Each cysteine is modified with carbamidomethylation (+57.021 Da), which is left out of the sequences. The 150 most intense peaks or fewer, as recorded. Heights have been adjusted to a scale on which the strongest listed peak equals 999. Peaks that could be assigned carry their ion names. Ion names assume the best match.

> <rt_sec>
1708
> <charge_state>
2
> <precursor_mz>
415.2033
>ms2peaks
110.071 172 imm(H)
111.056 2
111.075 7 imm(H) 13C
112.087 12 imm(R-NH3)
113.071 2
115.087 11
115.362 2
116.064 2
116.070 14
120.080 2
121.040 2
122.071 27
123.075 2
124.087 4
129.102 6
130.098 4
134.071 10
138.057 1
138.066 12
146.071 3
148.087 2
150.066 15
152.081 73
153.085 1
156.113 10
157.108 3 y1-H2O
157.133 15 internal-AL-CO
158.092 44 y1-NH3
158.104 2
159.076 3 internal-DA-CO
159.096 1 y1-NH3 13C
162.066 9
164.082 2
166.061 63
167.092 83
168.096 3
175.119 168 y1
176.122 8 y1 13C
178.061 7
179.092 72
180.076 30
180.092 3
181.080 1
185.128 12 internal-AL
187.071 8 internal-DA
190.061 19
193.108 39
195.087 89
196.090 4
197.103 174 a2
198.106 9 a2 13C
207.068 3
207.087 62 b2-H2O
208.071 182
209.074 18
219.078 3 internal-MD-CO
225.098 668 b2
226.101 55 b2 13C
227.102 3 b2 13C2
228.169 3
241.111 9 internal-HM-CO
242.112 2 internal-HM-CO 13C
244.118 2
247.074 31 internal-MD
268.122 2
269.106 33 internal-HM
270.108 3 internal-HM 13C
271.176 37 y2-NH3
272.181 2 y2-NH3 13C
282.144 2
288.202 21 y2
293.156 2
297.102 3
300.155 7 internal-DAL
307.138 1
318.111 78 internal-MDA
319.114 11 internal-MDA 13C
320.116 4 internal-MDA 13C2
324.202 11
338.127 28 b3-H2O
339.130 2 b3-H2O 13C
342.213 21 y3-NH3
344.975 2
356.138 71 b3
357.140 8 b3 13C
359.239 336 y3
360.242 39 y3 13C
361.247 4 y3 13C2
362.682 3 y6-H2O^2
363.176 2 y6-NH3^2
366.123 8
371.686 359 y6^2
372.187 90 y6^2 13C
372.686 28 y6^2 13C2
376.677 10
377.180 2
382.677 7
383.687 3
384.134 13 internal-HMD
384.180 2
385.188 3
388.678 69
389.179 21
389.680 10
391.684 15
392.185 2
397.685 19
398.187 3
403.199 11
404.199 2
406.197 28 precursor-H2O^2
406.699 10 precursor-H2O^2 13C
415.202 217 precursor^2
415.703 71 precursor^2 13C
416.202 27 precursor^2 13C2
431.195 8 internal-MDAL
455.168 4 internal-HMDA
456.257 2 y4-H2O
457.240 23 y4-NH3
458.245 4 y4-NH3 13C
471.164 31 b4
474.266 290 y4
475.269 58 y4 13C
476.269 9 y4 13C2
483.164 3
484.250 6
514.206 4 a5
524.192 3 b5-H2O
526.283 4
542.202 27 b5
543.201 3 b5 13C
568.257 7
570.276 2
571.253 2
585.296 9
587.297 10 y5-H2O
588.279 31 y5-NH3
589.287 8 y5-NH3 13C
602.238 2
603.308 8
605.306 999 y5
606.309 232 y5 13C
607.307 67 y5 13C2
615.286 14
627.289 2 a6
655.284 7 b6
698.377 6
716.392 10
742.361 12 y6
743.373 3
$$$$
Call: SHMDALR
Confidence: very high
Next best: -
Theoretical neutral mass: 828.3912 Da; Matched intensity: 81%; Bonds covered: 6 of 6; Measured neutral mass: 828.392 Da; Residues the ladder does not order: none

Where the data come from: The analysed material came from Homo sapiens. Fragmented by HCD.